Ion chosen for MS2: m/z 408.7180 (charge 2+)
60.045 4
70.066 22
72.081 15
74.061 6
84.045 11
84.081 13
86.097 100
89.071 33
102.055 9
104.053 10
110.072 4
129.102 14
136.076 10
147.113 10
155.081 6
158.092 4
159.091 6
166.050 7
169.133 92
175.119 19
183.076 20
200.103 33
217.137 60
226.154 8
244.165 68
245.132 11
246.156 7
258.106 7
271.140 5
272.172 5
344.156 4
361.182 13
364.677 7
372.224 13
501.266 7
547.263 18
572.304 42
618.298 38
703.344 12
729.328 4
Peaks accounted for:
P immonium: 70.066
E-H2O immonium: 84.045
K-NH3 immonium: 84.081
L/I immonium: 86.097
E immonium: 102.055
M immonium: 104.053
y(1)-H2O: 129.102
y(1): 147.113
a(2): 217.137
y(2)-H2O: 226.154
y(2): 244.165
b(2): 245.132
int AEG: 258.106
y(4): 372.224
y(5): 501.266
y(6): 572.304
y(7): 703.344
Peptide: LMAEGAPK
How sure: 99%
Also possible: none found
Precursor error: +0.4 ppm | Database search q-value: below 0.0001 | Source protein: Neural cell adhesion molecule L1 (L1CAM, P32004) | Location: 130-137 | Species: Homo sapiens | Measured neutral mass: 815.421 Da | Order not shown by the fragments: G5-A6
Probable second peptide in the scan: AQAWGER (2+), giving y(1) 175.119, b(2) 200.103, b(3) 271.140, y(3) 361.182, y(4) 547.263, y(5) 618.298

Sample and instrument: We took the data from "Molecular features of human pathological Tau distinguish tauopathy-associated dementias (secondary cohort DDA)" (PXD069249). The biological source of the sample is Homo sapiens. Conditions of this sample: material: brain tissue, Brodmann area 39; extract: sarkosyl-insoluble fraction; clinical group: Pick's disease. The proteins were cleaved with trypsin. Instrument: Q Exactive HF, HCD.